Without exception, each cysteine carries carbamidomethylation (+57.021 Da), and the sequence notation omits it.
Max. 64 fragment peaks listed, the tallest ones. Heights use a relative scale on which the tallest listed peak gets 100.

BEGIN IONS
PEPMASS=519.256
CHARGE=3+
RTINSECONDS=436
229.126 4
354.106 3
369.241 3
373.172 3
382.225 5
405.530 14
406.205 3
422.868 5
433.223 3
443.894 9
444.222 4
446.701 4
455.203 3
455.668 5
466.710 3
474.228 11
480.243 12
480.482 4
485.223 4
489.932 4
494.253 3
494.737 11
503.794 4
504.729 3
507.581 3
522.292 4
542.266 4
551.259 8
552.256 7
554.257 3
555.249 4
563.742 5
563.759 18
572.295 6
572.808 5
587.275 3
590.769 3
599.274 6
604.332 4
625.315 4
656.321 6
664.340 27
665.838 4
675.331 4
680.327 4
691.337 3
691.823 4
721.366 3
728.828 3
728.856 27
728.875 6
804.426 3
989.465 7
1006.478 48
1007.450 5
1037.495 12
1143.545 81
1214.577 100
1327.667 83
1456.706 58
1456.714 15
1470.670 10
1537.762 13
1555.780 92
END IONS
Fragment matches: 1006.478 y10, 1143.545 y11, 1214.577 y12, 405.530 y12+++, 1327.667 y13, 1456.706 y14, 728.856 y14++, 664.340 b7, 691.337 b14++, 989.465 y10-NH3, 494.737 y10-H2O++, 563.759 y11-NH3++, 599.274 y12-NH3++, 625.315 b13-NH3++, 1555.780 parent
Assignment: VELAHGGRGQSSSDR, 99%
Mods: none
Calculated mass: 1554.7499 Da
Intensity explained: 69%
Precursor neutral mass: 1554.746 Da
Residues whose order the peaks leave open: R8-D14

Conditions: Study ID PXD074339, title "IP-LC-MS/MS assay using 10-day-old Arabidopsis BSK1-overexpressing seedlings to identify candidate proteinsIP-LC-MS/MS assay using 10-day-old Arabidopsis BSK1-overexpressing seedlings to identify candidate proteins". Sample species: Arabidopsis thaliana. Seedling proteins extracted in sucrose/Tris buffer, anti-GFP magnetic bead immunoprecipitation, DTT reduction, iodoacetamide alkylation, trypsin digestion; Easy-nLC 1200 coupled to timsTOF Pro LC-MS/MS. Sample conditions: material: seedlings; time: 10 days; extract: anti-GFP immunoprecipitation. The proteins underwent trypsin digestion. Spectra were recorded on timsTOF Pro using CID fragmentation.